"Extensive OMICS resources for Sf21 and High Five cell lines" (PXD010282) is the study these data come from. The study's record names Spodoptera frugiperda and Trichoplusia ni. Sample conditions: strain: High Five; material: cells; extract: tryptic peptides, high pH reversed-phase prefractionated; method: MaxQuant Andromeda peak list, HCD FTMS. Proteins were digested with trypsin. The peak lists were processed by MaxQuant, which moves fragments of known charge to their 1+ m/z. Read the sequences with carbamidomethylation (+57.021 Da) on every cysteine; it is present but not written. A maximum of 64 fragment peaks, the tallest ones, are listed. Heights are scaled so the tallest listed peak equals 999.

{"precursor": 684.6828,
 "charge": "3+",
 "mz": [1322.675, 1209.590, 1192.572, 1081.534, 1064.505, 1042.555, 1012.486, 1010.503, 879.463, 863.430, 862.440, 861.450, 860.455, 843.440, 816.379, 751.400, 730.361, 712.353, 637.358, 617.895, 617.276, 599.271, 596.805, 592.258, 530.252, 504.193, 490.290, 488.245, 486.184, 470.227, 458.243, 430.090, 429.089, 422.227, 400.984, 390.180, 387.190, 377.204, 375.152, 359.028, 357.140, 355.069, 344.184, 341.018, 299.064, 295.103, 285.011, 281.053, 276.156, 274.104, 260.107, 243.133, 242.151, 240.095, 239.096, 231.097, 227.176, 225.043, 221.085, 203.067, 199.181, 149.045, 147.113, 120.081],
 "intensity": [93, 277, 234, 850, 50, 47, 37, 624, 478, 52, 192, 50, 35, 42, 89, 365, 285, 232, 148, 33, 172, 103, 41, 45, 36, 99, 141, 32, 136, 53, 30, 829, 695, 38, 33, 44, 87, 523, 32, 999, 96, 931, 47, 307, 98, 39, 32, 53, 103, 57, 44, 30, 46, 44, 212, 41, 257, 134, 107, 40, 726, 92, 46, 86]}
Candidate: IISDATELQAMQNFITEK
P(correct): 0.99
Not ruled out: n/a
Mods: none; Formula: C89H146N22O31S; Precursor error: +1.0 ppm; Protein: Unconventional myosin-IXa-like isoform X1 (LOC113503375, A0A7E5WK61); Position in protein: 1536-1553; Organism: Trichoplusia ni; Precursor neutral mass: 2051.027 Da
Ion assignments:
imm F 120.081
y1 147.113
a2 199.181
internal SD 203.067
b2 227.176
internal TE 231.097
internal LQ 242.151
internal EL 243.133
internal MQ 260.107
internal SDA 274.104
y2 276.156
internal TEL 344.184
internal SDAT 375.152
y3 377.204
internal ISDA 387.190
internal QNF 390.180
y4 490.290
y5 637.358
b7-H2O 712.353
b7 730.361
y6 751.400
b8 843.440
y7-H2O 861.450
y7-NH3 862.440
y7 879.463
y8 1010.503
b10 1042.555
y9-NH3 1064.505
y9 1081.534
y10-NH3 1192.572
y10 1209.590
y11 1322.675